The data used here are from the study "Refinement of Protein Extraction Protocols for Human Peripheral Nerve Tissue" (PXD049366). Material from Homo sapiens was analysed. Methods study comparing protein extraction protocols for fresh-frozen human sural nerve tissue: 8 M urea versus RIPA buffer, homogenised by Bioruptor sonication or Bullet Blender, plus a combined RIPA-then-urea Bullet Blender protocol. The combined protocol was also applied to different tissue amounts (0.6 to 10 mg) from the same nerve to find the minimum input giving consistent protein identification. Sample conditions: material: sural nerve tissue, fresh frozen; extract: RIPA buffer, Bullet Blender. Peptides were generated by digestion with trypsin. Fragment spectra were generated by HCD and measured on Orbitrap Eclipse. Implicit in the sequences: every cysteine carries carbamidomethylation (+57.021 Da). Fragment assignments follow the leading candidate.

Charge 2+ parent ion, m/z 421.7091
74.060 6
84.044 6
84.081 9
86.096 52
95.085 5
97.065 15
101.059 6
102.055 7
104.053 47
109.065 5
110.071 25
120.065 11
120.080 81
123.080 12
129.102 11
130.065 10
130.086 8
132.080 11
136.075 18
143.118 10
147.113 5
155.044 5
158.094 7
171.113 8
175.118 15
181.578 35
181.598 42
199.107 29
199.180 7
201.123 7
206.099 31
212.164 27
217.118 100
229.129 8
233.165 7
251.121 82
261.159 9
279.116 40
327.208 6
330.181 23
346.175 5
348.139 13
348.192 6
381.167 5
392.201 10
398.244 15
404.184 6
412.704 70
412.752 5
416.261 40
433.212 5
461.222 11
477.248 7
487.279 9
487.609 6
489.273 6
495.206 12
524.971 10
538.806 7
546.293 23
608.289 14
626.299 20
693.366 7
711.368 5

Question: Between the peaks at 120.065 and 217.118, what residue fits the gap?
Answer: gap=97.053; residue=proline (P); residue mass=97.053

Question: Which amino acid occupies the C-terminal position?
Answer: Threonine (T)

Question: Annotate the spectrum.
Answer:
y1 +T	120.07
y2 +P	217.12
y6	711.37
b2 +MF	279.12
b3 +L	392.20
b5 +SF	626.30
y1-H2O	102.06
y2-H2O	199.11
y3-H2O	346.18
y4-H2O	433.21
y5-H2O	546.29
y6-H2O	693.37
b4-H2O	461.22
b5-H2O	608.29
a2	251.12
parent-H2O++	412.70
internal LS	201.12
internal FL-CO	233.17
internal FL	261.16
internal FLS-H2O	330.18
internal FLS	348.19
imm. T	74.06
imm. L/I	86.10
imm. M	104.05
imm. F	120.08

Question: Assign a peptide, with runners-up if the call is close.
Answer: {"MFLSFPT": "95%"}

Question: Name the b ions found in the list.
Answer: b2, b3 and b5.

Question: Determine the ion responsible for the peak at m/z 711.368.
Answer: It is y6 at m/z 711.368: the last 6 residues (FLSFPT), charge 1+.

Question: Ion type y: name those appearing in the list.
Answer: y1, y2 and y6.